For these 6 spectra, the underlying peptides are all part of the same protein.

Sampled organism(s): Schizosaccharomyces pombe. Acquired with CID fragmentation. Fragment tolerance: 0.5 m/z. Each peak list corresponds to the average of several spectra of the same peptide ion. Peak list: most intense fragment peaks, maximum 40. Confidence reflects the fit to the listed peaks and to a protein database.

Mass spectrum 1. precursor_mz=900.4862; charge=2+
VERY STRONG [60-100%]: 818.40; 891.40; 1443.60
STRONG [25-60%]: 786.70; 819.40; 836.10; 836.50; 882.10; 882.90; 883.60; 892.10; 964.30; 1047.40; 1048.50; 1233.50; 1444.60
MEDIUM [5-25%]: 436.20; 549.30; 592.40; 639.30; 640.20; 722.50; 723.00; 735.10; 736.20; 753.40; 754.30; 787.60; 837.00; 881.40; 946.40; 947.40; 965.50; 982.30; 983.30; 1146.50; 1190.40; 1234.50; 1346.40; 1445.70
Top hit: EVKPISVTQPEGVNFR, probability 99%
Peak annotations: 592.40 [y5], 818.40 [y7 +PE], 946.40 [y8 +Q], 1047.40 [y9 +T], 1146.50 [y10 +V], 1233.50 [y11 +S], 1443.60 [y13 +PI], 722.50 [y13²⁺], 786.70 [y14²⁺ +K], 836.10 [y15²⁺ +V], 753.40 [b7], 982.30 [b9 +TQ], 549.30 [b5-H2O], 836.50 [b8-H2O], 436.20 [y3 or b4-H2O], 1346.40 [y12 or b13-H2O], 891.40 [prec-H2O²⁺], 819.40 [y7 M+1], 947.40 [y8 M+1], 983.30 [b9 M+1], 1048.50 [y9 M+1], 1234.50 [y11 M+1], 1444.60 [y13 M+1]

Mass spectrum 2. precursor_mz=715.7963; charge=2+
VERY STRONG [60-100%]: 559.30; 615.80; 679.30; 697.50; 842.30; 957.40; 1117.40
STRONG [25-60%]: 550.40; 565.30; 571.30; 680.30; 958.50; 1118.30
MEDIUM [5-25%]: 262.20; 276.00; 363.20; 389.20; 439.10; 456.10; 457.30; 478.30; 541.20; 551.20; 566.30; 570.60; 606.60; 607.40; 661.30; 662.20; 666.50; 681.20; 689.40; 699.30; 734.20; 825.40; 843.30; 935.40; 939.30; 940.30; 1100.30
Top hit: EAIC[Carbamidomethyl]DYNSDTSR, probability 99%
Peak annotations: 262.20 [y2 +SR], 363.20 [y3 +T], 478.30 [y4 +D], 565.30 [y5 +S], 679.30 [y6 +N], 842.30 [y7 +Y], 957.40 [y8 +D], 1117.40 [y9 +C[Carbamidomethyl]], 559.30 [y9²⁺], 615.80 [y10²⁺ +I], 661.30 [y6-H2O], 662.20 [y6-NH3], 825.40 [y7-NH3], 939.30 [y8-H2O], 1100.30 [y9-NH3], 550.40 [y9-H2O²⁺], 456.10 [b4-H2O], 571.30 [b5-H2O], 734.20 [b6-H2O], 935.40 [b8-H2O], 566.30 [y5 M+1], 680.30 [y6 M+1], 843.30 [y7 M+1], 958.50 [y8 M+1], 1118.30 [y9 M+1]

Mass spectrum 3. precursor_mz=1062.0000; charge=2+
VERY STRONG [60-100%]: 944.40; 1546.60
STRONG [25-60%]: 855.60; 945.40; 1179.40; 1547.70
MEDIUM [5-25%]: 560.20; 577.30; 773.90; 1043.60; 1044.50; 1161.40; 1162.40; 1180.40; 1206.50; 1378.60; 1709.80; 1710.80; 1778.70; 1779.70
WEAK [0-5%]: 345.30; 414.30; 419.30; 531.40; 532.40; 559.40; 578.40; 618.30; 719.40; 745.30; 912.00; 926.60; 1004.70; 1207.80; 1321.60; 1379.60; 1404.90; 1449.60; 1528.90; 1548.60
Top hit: DGQIYPAGDYVPQTSGEPTK, probability 99%
Peak annotations: 345.30 [y3 +PTK], 531.40 [y5 +GE], 618.30 [y6 +S], 719.40 [y7 +T], 944.40 [y9 +PQ], 1043.60 [y10 +V], 1206.50 [y11 +Y], 1321.60 [y12 +D], 1378.60 [y13 +G], 1449.60 [y14 +A], 1546.60 [y15 +P], 773.90 [y15²⁺], 1709.80 [y16 +Y], 855.60 [y16²⁺], 912.00 [y17²⁺ +I], 1004.70 [y19²⁺ +GQ], 414.30 [b4], 577.30 [b5 +Y], 745.30 [b7 +PA], 1179.40 [b11], 1778.70 [b17], 559.40 [b5-H2O], 560.20 [b5-NH3], 1161.40 [b11-H2O], 578.40 [b5 M+1], 945.40 [y9 M+1], 1044.50 [y10 M+1], 1180.40 [b11 M+1], 1379.60 [y13 M+1], 1547.70 [y15 M+1], 1710.80 [y16 M+1], 1779.70 [b17 M+1]

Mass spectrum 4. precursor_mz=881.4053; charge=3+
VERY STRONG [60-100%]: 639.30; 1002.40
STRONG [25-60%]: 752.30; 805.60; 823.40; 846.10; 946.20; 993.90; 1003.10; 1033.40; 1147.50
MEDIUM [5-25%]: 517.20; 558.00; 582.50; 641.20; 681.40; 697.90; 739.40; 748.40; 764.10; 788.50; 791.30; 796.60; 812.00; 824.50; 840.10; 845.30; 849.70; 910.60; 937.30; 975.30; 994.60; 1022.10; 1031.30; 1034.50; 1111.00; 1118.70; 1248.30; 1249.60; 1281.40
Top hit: HAFDLGEYGAGYLTNPLALGC[Carbamidomethyl]DC[Carbamidomethyl]K, probability 99%
Peak annotations: 639.30 [y5], 752.30 [y6 +L], 823.40 [y7 +A], 1033.40 [y9 +PL], 517.20 [y9²⁺], 1147.50 [y10 +N], 681.40 [y12²⁺ +LT], 791.30 [y14²⁺ +GY], 1281.40 [b12], 697.90 [b13²⁺ +L], 748.40 [b14²⁺ +T], 805.60 [b15²⁺ +N], 910.60 [b17²⁺ +PL], 946.20 [b18²⁺ +A], 1002.40 [b19²⁺ +L], 1031.30 [b20²⁺ +G], 1111.00 [b21²⁺ +C[Carbamidomethyl]], 739.40 [b14-H2O²⁺], 1022.10 [b20-H2O²⁺], 641.20 [b6 or b12²⁺], 824.50 [y7 M+1], 1034.50 [y9 M+1]

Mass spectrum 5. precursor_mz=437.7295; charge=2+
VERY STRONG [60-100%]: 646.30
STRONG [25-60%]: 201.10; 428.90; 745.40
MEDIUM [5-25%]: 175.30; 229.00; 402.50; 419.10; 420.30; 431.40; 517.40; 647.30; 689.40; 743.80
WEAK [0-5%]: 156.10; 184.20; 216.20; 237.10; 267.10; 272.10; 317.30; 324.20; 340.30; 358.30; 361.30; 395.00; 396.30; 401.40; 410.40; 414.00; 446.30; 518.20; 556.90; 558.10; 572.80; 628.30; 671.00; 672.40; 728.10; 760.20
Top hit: DIEAELGK, probability 99%
Peak annotations: 317.30 [y3 +LGK], 446.30 [y4 +E], 517.40 [y5 +A], 646.30 [y6 +E], 229.00 [b2 +DI], 358.30 [b3 +E], 628.30 [y6-H2O], 201.10 [a2], 428.90 [prec-H2O²⁺], 647.30 [y6 M+1]

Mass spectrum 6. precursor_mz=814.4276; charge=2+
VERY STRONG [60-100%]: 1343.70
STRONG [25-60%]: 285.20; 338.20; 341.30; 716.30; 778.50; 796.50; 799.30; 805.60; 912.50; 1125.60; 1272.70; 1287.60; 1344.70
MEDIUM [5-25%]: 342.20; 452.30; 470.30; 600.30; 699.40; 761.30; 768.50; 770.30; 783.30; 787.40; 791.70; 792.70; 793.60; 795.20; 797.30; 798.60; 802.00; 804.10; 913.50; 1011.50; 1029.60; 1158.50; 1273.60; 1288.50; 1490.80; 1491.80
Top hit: HFAFNVVTLEEPPK, probability 99%
Peak annotations: 341.30 [y3 +PPK], 470.30 [y4 +E], 912.50 [y8], 1125.60 [y10 +NV], 1272.70 [y11 +F], 1343.70 [y12 +A], 1490.80 [y13 +F], 285.20 [b2 +HF], 716.30 [b6], 1029.60 [b9 +VTL], 1158.50 [b10 +E], 1287.60 [b11 +E], 452.30 [y4-H2O], 338.20 [b3-H2O], 600.30 [b5-NH3], 699.40 [b6-NH3], 787.40 [a7], 1011.50 [y9 or b9-H2O], 805.60 [prec-H2O²⁺], 913.50 [y8 M+1], 1273.60 [y11 M+1], 1288.50 [b11 M+1], 1344.70 [y12 M+1], 1491.80 [y13 M+1]

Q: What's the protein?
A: Copper amine oxidase 1 (cao1, Q9P7F2).

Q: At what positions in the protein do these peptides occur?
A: HFAFNVVTLEEPPK (49-62), DIEAELGK (230-237), EVKPISVTQPEGVNFR (240-255), HAFDLGEYGAGYLTNPLALGCDCK (318-341), EAICDYNSDTSR (512-523), DGQIYPAGDYVPQTSGEPTK (579-598).

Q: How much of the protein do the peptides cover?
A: They cover 94 of 712 residues (13%).